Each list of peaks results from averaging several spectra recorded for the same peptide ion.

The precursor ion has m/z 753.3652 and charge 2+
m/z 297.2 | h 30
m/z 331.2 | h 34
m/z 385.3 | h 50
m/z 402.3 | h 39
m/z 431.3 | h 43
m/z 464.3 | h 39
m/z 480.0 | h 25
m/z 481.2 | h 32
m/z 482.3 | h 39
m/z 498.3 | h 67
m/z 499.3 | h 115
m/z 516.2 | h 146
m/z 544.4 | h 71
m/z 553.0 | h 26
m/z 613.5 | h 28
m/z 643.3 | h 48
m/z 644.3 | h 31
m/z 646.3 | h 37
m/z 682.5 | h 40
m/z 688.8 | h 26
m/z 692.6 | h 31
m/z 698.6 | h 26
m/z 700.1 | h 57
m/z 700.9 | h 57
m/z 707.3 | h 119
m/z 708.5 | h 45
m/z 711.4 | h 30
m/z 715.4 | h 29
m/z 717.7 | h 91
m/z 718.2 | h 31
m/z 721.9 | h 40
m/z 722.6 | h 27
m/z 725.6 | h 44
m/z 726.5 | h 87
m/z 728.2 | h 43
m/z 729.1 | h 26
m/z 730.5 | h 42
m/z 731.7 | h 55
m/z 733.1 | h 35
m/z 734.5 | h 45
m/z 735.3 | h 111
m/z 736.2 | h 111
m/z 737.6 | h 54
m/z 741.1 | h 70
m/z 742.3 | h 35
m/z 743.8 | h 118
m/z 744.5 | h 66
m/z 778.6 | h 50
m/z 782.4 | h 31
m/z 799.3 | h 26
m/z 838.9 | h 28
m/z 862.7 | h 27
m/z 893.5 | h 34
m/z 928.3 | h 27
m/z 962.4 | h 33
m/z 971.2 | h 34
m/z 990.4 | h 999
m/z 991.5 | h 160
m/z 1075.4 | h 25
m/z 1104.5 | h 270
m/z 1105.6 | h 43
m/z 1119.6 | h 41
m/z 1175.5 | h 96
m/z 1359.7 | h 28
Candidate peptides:
- SNEANPDAYINGIK - confident
PTMs: none
Molecular formula: C64H100N18O24
Theoretical neutral mass: 1504.7158 Da
Matched intensity: 53%
From protein: Putative holocytochrome-c synthase (SPBC26H8.12, O74794)
Residues the ladder does not order: S1-E3, N11-I13
Identified fragments:
m/z 297.2 | h 30 | ion n/a
m/z 331.2 | h 34 | ion b3
m/z 385.3 | h 50 | ion n/a
m/z 402.3 | h 39 | ion b4
m/z 431.3 | h 43 | ion y4
m/z 464.3 | h 39 | ion n/a
m/z 480.0 | h 25 | ion n/a
m/z 481.2 | h 32 | ion n/a
m/z 482.3 | h 39 | ion n/a
m/z 498.3 | h 67 | ion n/a
m/z 499.3 | h 115 | ion b5-NH3
m/z 516.2 | h 146 | ion b5
m/z 544.4 | h 71 | ion y5
m/z 553.0 | h 26 | ion n/a
m/z 613.5 | h 28 | ion n/a
m/z 643.3 | h 48 | ion n/a
m/z 644.3 | h 31 | ion n/a
m/z 646.3 | h 37 | ion n/a
m/z 682.5 | h 40 | ion n/a
m/z 688.8 | h 26 | ion n/a
m/z 692.6 | h 31 | ion n/a
m/z 698.6 | h 26 | ion n/a
m/z 700.1 | h 57 | ion n/a
m/z 700.9 | h 57 | ion n/a
m/z 707.3 | h 119 | ion y6
m/z 708.5 | h 45 | ion n/a
m/z 711.4 | h 30 | ion n/a
m/z 715.4 | h 29 | ion n/a
m/z 717.7 | h 91 | ion n/a
m/z 718.2 | h 31 | ion n/a
m/z 721.9 | h 40 | ion n/a
m/z 722.6 | h 27 | ion n/a
m/z 725.6 | h 44 | ion n/a
m/z 726.5 | h 87 | ion n/a
m/z 728.2 | h 43 | ion b7
m/z 729.1 | h 26 | ion b7 iso1
m/z 730.5 | h 42 | ion n/a
m/z 731.7 | h 55 | ion n/a
m/z 733.1 | h 35 | ion n/a
m/z 734.5 | h 45 | ion n/a
m/z 735.3 | h 111 | ion n/a
m/z 736.2 | h 111 | ion n/a
m/z 737.6 | h 54 | ion n/a
m/z 741.1 | h 70 | ion n/a
m/z 742.3 | h 35 | ion n/a
m/z 743.8 | h 118 | ion n/a
m/z 744.5 | h 66 | ion n/a
m/z 778.6 | h 50 | ion n/a
m/z 782.4 | h 31 | ion n/a
m/z 799.3 | h 26 | ion b8
m/z 838.9 | h 28 | ion n/a
m/z 862.7 | h 27 | ion n/a
m/z 893.5 | h 34 | ion y8
m/z 928.3 | h 27 | ion n/a
m/z 962.4 | h 33 | ion b9
m/z 971.2 | h 34 | ion n/a
m/z 990.4 | h 999 | ion y9
m/z 991.5 | h 160 | ion y9 iso1
m/z 1075.4 | h 25 | ion b10
m/z 1104.5 | h 270 | ion y10
m/z 1105.6 | h 43 | ion y10 iso1
m/z 1119.6 | h 41 | ion n/a
m/z 1175.5 | h 96 | ion y11
m/z 1359.7 | h 28 | ion b13

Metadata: The sample was sourced from Schizosaccharomyces pombe. The peptide ions were fragmented by CID. MS2 resolution: low (0.5 m/z tolerance).